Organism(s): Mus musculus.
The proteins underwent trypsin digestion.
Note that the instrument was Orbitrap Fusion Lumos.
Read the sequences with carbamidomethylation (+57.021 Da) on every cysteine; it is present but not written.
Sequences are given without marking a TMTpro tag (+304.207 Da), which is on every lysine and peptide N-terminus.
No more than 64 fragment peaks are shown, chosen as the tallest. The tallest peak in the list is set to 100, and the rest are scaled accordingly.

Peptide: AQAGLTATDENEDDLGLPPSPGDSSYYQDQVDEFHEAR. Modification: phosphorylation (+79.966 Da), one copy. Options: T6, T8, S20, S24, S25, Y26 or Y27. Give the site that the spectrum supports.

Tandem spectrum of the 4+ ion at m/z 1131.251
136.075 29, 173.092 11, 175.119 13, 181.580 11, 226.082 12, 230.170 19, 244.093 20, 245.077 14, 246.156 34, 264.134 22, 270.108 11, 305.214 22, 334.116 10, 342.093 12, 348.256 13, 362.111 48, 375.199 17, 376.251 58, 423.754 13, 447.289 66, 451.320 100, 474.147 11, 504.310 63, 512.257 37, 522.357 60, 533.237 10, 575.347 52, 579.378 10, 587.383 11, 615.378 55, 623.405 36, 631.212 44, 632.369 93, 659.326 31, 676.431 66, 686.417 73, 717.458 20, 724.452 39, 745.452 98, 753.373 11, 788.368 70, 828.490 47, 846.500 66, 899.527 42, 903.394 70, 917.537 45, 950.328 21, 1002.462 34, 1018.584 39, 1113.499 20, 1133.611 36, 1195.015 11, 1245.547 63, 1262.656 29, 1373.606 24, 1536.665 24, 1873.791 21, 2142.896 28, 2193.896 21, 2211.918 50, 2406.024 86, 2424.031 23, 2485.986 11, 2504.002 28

The evidence from y15 at 1873.791 and y18 at 2142.896 fits S20 and not S24. Checked against y15 at 1873.791 and y18 at 2142.896: S20 fits, no fit for S25. The evidence from y15 at 1873.791 and y18 at 2142.896 fits S20 and not Y26. The site is S20, that is, AQAGLTATDENEDDLGLPPS(+79.97)PGDSSYYQDQVDEFHEAR.

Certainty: 98%
Annotation: y1 at 175.119, y2 at 246.156, y3 at 375.199, y4 at 512.257, y5 at 659.326, y6 at 788.368, y7 at 903.394, y8 at 1002.462, y10 at 1245.547, y11 at 1373.606, y12 at 1536.665, y15 at 1873.791, y18 at 2142.896, y21 at 2504.002, b1 at 376.251, b2 at 504.310, b3 at 575.347, b4 at 632.369, b5 at 745.452, b6 at 846.500, b7 at 917.537, b8 at 1018.584, b9 at 1133.611, b10 at 1262.656, y9-17 at 1113.499, y19-98 at 2211.918, y21-98 at 2406.024, y21-18 at 2485.986, b6-18 at 828.490, b7-18 at 899.527, a1 at 348.256, a5 at 717.458, int TA at 173.092, int EN-18 at 226.082, int EN at 244.093, int DE at 245.077, int PGD at 270.108, int PPS(+79.97) at 362.111, int NEDD at 474.147, int PPS(+79.97)PGD at 631.212, immonium Y at 136.075, whole tag at 305.214